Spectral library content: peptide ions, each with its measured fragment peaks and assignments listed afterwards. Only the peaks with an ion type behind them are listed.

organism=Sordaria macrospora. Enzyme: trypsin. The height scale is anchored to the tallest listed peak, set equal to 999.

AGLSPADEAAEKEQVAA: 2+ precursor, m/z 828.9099
129.066	123	b2
141.102	150	internal PA-CO
161.092	219	y2
169.097	175	internal PA
171.112	251	internal GL
183.113	152	internal LS-H2O
185.092	120	internal SP
201.123	297	internal LS
240.134	152	internal EK-H2O
242.149	568	b3
258.108	105	internal EQ
258.145	250	internal EK
284.123	524	internal PAD
301.187	216	a4
311.171	504	b4-H2O
329.181	838	b4
371.155	168	internal SPAD
413.167	286	internal PADE
484.203	314	internal PADEA
485.270	306	internal KEQV
555.238	233	internal PADEAA
570.770	242	b12²⁺
594.285	92	b7-H2O
612.295	143	b7
645.358	252	y6
664.820	359	y13²⁺
699.322	212	b14²⁺
756.390	342	y7-H2O
774.397	234	y7
794.359	142	b9-H2O
812.371	310	b9
845.435	349	y8
916.475	302	y9
1012.448	216	b11
1045.504	267	y10
1160.529	316	y11
1231.568	177	y12
1328.632	999	y13
1397.631	159	b14
1415.659	149	y14
P(correct): 0.99

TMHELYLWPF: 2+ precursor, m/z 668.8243
110.070	38	imm(H)
120.081	38	imm(F)
136.076	62	imm(Y)
159.091	181	imm(W)
263.139	999	y2
267.109	47	internal HE
269.106	11	internal MH
362.180	16	internal HEL-H2O
370.152	64	b3
380.192	28	internal HEL
449.215	19	y3
499.196	117	b4
584.286	12	a5
594.266	12	b5-H2O
612.279	147	b5
725.371	15	y5
747.343	43	a6
757.329	56	b6-H2O
775.344	232	b6
870.421	33	b7-H2O
888.426	203	b7
1074.497	57	b8
P(correct): 0.99